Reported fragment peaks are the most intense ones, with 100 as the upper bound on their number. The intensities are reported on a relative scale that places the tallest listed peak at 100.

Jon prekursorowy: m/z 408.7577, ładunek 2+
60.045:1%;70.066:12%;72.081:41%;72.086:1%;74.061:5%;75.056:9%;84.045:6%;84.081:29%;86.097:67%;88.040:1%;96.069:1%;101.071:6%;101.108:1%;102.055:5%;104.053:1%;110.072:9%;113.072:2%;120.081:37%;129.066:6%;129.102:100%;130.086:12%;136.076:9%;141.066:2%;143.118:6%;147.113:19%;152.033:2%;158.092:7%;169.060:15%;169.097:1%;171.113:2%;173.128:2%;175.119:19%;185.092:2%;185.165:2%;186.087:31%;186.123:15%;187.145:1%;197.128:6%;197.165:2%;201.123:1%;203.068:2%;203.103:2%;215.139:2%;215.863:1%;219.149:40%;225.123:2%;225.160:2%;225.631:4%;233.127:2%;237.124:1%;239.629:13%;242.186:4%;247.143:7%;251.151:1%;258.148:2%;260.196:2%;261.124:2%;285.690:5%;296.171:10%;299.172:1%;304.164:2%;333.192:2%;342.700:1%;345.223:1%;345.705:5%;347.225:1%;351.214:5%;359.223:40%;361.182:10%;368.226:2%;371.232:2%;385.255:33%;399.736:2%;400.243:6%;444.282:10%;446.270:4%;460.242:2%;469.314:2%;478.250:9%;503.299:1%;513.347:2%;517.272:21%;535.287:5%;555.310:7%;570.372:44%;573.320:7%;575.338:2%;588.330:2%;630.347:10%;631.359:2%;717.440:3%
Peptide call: VFGKPIR
Confidence in the match: 95%
Formula: C39H65N11O8; Calculated mass: 815.5018 Da; Bonds covered: 5 of 6; Observed mass: 815.501 Da
Identified fragments: [(175.12, "y1"), (385.26, "y3"), (513.35, "y4"), (570.37, "y5"), (285.69, "y5²⁺"), (717.44, "y6"), (359.22, "y6²⁺"), (247.14, "b2"), (304.16, "b3"), (158.09, "y1-NH3"), (368.23, "y3-NH3"), (219.15, "a2"), (400.24, "prec-NH3²⁺"), (186.12, "int(GK)"), (333.19, "int(FGK)"), (70.07, "imm(P)"), (72.08, "imm(V)"), (84.08, "imm(K-NH3)"), (86.10, "imm(L/I)"), (101.11, "imm(K)"), (120.08, "imm(F)")]

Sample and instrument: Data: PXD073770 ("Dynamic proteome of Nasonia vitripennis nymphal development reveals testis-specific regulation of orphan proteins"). The sample was taken from Nasonia vitripennis. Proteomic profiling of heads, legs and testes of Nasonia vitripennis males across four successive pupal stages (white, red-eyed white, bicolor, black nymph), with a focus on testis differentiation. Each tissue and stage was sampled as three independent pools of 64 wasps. Peptides were produced with trypsin as the protease. Acquisition was done on Q Exactive HF.